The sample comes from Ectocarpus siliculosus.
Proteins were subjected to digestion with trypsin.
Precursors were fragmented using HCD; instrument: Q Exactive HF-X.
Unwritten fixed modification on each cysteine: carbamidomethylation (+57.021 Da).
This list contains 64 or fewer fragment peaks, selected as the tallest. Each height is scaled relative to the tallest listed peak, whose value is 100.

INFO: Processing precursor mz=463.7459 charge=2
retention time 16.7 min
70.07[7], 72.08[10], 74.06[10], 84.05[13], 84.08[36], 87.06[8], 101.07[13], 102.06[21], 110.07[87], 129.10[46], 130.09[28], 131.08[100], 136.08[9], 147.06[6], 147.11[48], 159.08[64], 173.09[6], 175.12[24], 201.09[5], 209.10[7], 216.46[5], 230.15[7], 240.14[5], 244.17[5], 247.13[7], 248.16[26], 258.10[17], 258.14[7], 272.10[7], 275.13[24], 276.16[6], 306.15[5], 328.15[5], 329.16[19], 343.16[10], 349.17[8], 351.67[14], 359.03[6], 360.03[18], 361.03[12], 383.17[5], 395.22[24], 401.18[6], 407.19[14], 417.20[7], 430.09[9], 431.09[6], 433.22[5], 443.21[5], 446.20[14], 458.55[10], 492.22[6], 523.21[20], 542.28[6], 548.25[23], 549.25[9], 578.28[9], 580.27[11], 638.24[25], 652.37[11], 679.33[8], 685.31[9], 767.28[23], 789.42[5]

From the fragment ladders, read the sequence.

A neutral mass of 925.477 Da follows from the precursor at m/z 463.7459 with charge 2+.

Stepping through the y ions from the C-terminus, beginning from water plus a proton (19.018):
y1 147.11: +128.09 = K
y2 248.16: +101.05 = T
y 652.37: +404.21 = a gap that this step does not resolve
y 789.42: +137.05 = H
Step from the last y ion to MH+: 137.06 = H

Starting from a proton (1.007), the b series reads from the N-terminus:
b2 275.13: +274.12 = a mass that would fit H + H
b4 417.20: +142.07 = a mass that would fit A + A
b5 580.27: +163.07 = Y
b6 679.33: +99.06 = V
Mass difference, last b ion to MH+ minus H2O: 229.14 = a gap (could be K + T, in either order)

That gives HH[142.07]YVTK; these steps do not settle the rest.

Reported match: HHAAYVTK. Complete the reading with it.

142.07: AA, 142.074 by calculation
The whole peptide comes to 925.477 Da, against 925.477 measured.

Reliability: 99%
Labelled peaks: {"V immonium": 72.08, "T immonium": 74.06, "K-NH3 immonium": 84.08, "H immonium": 110.07, "y1-H2O": 129.10, "y1-NH3": 130.09, "Y immonium": 136.08, "y1": 147.11, "b4²⁺": 209.10, "y2-H2O": 230.15, "a2": 247.13, "y2": 248.16, "b2": 275.13, "AAY internal": 306.15, "b3-H2O": 328.15, "y7²⁺": 395.22, "b4": 417.20, "HAAY internal": 443.21, "b5": 580.27, "y6": 652.37, "b6": 679.33, "y7": 789.42}